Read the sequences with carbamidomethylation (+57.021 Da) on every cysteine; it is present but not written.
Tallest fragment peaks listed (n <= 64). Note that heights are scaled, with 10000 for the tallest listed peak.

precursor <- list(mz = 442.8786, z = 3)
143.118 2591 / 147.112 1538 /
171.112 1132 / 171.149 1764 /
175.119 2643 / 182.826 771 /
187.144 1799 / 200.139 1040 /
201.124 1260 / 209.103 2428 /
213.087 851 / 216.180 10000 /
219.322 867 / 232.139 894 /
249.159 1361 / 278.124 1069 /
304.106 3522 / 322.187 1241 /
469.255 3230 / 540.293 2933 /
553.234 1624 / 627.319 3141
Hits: {"AHSEQFSAFFR": "99%"}
Modified residues: none
Formula: C61H83N17O17
Calculated monoisotopic mass: 1325.6153 Da
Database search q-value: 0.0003
Protein match: TBC1 domain family member 8B (TBC1D8B, F1MSJ6)
Protein's organism: Bos taurus
Observed mass: 1325.614 Da
Order not fixed by the main ion series: A1-H2, S3-Q5
Identified fragments: 175.119 [y1], 209.103 [b2], 278.124 [b3-H2O], 322.187 [y2], 469.255 [y3], 540.293 [y4], 553.234 [b5], 627.319 [y5]

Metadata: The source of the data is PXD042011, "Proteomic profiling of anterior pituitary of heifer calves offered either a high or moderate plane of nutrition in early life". This sample is of Bos taurus origin. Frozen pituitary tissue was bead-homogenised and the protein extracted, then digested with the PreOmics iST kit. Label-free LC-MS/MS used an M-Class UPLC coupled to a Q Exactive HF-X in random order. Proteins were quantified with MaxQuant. The sample: material: anterior pituitary; time: 21 weeks of age. The proteins were cleaved with trypsin. Fragmentation by HCD.